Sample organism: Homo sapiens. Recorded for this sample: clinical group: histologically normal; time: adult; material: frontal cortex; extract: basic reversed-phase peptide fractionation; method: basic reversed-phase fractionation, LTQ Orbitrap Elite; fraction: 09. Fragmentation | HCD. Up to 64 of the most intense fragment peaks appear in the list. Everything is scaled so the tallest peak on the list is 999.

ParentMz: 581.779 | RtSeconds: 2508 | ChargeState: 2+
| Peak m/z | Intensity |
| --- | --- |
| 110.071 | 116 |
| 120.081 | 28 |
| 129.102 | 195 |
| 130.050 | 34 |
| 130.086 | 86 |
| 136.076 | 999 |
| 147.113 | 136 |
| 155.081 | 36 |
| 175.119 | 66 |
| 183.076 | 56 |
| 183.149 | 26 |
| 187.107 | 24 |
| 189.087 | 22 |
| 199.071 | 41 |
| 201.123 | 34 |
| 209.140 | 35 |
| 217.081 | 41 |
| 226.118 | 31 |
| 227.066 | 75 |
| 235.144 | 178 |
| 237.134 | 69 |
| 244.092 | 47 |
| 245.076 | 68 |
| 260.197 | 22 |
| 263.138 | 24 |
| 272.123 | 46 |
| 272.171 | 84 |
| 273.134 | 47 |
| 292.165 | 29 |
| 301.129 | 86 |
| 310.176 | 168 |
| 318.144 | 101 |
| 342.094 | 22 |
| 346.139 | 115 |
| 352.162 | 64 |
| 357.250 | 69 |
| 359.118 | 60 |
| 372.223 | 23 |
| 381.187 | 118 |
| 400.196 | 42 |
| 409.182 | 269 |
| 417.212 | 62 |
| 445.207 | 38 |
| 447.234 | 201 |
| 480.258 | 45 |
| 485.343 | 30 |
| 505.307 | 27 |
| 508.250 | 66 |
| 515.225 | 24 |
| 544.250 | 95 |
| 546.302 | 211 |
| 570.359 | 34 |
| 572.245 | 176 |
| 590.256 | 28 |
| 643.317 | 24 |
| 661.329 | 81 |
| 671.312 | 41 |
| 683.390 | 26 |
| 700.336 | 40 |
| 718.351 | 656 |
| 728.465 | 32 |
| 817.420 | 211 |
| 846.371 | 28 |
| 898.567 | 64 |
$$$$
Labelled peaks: 110.071 is immonium H, 129.102 is y1-18, 130.086 is y1-17, 136.076 is immonium Y, 147.113 is y1, 155.081 is a2, 183.076 is b2, 209.140 is int. VH-28, 235.144 is int. YV-28, 237.134 is int. VH, 263.138 is int. YV, 272.123 is int. VGD, 273.134 is int. HY-28, 292.165 is y2-18, 301.129 is int. HY, 310.176 is y2, 318.144 is a3, 346.139 is b3, 352.162 is int. DVH, 400.196 is int. VHY, 409.182 is int. GDVH, 417.212 is a4, 445.207 is b4, 447.234 is y3, 515.225 is int. DVHY, 546.302 is y4, 643.317 is y5-18, 661.329 is y5, 700.336 is y6-18, 718.351 is y6, 817.420 is y7
Hits:
#1 [-17.0265]-QAYVGDVHYK	0.99
Modifications: cyclisation to pyroglutamate on the N-terminus
Chemical formula: C54H75N13O16
Calculated monoisotopic mass: 1161.5455 Da
Cleavages seen: 8 of 9
Protein match: Plasma membrane calcium-transporting ATPase 2 (ATP2B2, Q01814)
Protein positions: 513-522
Measured neutral mass: 1161.543 Da